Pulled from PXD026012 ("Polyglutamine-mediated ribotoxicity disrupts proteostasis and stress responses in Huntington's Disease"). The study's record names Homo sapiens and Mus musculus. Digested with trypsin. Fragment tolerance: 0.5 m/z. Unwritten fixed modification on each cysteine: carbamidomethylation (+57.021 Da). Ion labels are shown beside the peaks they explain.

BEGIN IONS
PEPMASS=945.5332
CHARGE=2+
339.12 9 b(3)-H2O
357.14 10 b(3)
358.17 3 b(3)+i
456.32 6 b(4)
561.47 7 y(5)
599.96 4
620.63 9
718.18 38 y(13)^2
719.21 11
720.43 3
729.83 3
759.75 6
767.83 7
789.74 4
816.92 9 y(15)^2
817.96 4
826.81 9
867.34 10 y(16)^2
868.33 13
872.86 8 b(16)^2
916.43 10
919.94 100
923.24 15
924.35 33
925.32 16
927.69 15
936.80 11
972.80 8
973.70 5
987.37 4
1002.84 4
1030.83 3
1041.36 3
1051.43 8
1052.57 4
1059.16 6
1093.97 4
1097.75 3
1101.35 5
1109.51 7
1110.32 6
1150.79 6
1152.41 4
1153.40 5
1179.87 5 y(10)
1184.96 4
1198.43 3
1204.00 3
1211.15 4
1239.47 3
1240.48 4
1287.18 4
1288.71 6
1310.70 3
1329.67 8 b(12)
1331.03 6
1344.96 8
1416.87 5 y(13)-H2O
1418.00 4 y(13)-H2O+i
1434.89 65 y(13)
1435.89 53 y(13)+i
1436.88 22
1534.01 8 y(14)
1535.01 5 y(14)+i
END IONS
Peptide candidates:
- (+43.01)-ITVVPSAKDFIDLTLSK (prob. 0.85)
Modified residues: carbamylation on the N-terminus | Chemical formula: C86H144N20O27 | Calculated mass: 1889.0510 Da | Share of listed intensity explained: 37%